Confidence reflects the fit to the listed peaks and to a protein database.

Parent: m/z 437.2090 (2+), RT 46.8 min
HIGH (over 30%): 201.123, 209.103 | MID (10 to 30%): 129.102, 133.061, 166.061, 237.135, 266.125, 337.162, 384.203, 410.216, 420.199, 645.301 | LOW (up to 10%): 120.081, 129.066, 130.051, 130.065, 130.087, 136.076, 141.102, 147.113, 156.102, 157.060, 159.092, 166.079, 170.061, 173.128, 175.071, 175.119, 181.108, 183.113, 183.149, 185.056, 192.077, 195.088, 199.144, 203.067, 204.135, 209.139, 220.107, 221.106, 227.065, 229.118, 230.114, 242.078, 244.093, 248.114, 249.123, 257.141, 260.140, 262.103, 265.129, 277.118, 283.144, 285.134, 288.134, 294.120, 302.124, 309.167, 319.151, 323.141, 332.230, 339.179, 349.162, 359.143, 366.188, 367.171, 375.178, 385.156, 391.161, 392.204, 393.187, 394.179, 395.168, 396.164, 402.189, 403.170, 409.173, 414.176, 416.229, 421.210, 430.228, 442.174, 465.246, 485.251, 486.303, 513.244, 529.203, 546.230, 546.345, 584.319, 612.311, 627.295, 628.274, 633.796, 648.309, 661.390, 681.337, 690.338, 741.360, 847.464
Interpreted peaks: a2 = 201.12, y1 = 133.06, VHF internal = 384.20, y5 = 645.30, imm. F = 120.08, b4 = 465.25, b2 = 229.12, y5-NH3 = 628.27, VHFE internal = 513.24, y4 = 546.23, y4-NH3 = 529.20, HFE-H2O internal = 396.16, b5 = 612.31, HFE internal = 414.18, y3 = 409.17, b6 = 741.36, y2-H2O = 244.09, y3-H2O = 391.16, y5-H2O = 627.30, a5 = 584.32, y2 = 262.10
Sequence: DIVHFEN (very high, 98%)
PTMs: none; Formula: C39H56N10O13; Precursor mass error: +0.7 ppm; Share of listed intensity explained: 37%; Bonds covered: 5 of 6; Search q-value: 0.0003; Protein: Ribonuclease A-domain domain-containing protein (A0A8C4EP39); Observed mass: 872.403 Da; Order not fixed by the main ion series: D1-I2

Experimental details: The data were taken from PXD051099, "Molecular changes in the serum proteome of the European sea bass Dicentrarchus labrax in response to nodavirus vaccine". The sample derives from Dicentrarchus labrax. Sample conditions: material: blood serum. The proteins had been digested by trypsin. Instrument: Orbitrap Exploris 480.